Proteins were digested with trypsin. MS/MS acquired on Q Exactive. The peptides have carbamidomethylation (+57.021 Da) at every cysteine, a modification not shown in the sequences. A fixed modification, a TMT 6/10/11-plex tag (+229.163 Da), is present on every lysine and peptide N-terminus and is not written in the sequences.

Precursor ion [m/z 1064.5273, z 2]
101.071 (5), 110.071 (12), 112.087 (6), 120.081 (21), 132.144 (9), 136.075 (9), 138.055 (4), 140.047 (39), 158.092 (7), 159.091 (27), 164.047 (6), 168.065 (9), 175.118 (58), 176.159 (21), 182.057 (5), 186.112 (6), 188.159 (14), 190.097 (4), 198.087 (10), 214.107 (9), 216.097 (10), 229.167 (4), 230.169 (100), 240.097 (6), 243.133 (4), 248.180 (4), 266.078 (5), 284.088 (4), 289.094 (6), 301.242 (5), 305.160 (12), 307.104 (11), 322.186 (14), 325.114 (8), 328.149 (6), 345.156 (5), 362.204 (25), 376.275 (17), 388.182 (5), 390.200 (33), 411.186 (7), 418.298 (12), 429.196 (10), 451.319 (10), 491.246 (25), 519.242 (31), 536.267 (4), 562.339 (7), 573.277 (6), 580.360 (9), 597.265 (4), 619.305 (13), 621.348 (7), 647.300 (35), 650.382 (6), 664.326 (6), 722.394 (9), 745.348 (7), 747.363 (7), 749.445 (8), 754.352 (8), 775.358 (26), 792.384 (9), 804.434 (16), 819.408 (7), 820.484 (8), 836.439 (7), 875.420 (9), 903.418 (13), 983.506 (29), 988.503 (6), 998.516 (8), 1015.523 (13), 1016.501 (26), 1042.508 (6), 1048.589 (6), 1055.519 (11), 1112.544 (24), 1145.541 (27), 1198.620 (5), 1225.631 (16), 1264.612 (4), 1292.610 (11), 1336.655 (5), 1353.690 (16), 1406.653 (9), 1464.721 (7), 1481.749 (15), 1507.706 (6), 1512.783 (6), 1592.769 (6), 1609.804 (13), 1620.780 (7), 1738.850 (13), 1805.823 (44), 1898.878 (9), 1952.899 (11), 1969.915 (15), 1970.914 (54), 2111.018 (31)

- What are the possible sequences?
  CEQQQIEFNTLWFR
Certainty: confident, 99%

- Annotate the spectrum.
  y1 (175.12) | y2 (322.19) | y4 (621.35) | y5 (722.39) | y6 (836.44) | y7 (983.51) | y8 (1112.54) | y9 (1225.63) | y10 (1353.69) | y11 (1481.75) | y12 (1609.80) | y13 (1738.85) | b1 (390.20) | b2 (519.24) | b3 (647.30) | b4 (775.36) | b5 (903.42) | b6 (1016.50) | b7 (1145.54) | b8 (1292.61) | b9 (1406.65) | b10 (1507.71) | b11 (1620.78) | y1-17 (158.09) | y2-17 (305.16) | y6-17 (819.41) | y10-17 (1336.66) | y11-17 (1464.72) | y12-17 (1592.77) | a1 (362.20) | a2 (491.25) | a3 (619.31) | a4 (747.36) | a5 (875.42) | a6 (988.50) | a8 (1264.61) | precursor-18^2+ (1055.52) | NT-18 internal (198.09) | NT internal (216.10) | IE internal (243.13) | imm(Q) (101.07) | imm(R-17) (112.09) | imm(F) (120.08) | imm(W) (159.09) | intact tag (230.17)

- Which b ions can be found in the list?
  b1, b2, b3, b4, b5, b6, b7, b8, b9, b10 and b11.

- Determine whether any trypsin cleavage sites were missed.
  Zero.